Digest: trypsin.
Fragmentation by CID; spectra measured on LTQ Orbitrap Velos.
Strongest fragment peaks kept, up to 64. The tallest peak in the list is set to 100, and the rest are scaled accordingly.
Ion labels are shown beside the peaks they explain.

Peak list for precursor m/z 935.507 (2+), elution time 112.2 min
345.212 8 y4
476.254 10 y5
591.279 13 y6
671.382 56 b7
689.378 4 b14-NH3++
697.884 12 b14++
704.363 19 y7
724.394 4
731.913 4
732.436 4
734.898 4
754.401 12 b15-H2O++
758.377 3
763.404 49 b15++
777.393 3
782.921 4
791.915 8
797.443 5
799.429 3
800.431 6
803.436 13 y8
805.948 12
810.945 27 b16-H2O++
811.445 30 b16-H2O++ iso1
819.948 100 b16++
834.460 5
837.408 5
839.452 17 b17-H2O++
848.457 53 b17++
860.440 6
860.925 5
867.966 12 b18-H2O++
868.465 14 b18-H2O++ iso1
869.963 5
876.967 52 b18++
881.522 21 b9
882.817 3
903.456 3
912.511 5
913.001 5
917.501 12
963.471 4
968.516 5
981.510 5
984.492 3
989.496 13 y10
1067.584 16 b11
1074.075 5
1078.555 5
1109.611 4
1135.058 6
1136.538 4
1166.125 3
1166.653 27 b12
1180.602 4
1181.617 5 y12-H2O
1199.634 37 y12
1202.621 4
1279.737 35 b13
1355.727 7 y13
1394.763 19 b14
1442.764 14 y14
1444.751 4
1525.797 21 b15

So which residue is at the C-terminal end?
Valine, V.

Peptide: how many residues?
Its length is 19 residues.

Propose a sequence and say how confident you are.
GITGVSRPLGEVLDMLGGV
Reliability: 99%
Other candidates: none in contention